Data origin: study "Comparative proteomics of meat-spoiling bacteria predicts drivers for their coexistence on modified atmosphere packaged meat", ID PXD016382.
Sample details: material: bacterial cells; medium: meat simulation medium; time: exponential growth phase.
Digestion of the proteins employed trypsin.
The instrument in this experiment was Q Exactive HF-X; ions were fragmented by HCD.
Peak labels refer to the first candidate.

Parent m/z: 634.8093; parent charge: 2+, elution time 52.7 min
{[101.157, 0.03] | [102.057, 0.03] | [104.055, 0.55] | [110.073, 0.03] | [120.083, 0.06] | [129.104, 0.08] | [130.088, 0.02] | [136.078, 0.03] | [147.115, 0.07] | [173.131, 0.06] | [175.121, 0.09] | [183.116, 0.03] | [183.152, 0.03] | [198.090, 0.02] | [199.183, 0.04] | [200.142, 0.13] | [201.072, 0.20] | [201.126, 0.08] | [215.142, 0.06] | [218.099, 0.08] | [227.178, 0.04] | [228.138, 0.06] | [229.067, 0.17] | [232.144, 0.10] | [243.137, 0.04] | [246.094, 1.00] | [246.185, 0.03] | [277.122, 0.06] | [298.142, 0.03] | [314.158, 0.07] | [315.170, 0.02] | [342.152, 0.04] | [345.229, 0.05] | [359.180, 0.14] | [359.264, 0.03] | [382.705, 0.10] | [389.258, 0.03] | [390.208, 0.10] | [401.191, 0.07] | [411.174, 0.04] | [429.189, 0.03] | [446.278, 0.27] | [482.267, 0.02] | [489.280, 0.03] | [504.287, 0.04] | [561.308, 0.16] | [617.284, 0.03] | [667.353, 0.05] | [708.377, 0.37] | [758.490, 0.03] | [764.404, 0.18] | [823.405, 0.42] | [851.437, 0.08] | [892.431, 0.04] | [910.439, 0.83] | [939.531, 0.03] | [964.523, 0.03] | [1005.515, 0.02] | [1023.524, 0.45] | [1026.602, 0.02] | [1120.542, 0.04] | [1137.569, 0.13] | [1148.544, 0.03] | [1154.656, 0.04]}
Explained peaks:
y1+: 175.12
y2+: 232.14
y3+: 345.23
y4+: 446.28
y5+: 561.31
y6+: 708.38
y7+: 823.41
y8+: 910.44
y9+: 1023.52
y10+: 1137.57
b2+: 246.09
b3+: 359.18
y8-H2O+: 892.43
y9-H2O+: 1005.52
y10-NH3+: 1120.54
b2-NH3+: 229.07
b3-NH3+: 342.15
b4-NH3+: 429.19
a2+: 218.10
internal LS-CO: 173.13
internal LS-H2O: 183.12
internal NL-CO: 200.14
internal LS: 201.13
internal TL: 215.14
internal NL: 228.14
internal NLS: 315.17
immonium M: 104.06
immonium F: 120.08
Best candidate: MNLSDFDTLGR, 99%
Chemical formula: C53H85N15O19S
Intensity explained: 75%
Backbone bonds with an ion: 10 of 10
Taxon: Carnobacterium divergens
Measured neutral mass: 1267.604 Da
Stretches of unproven order: none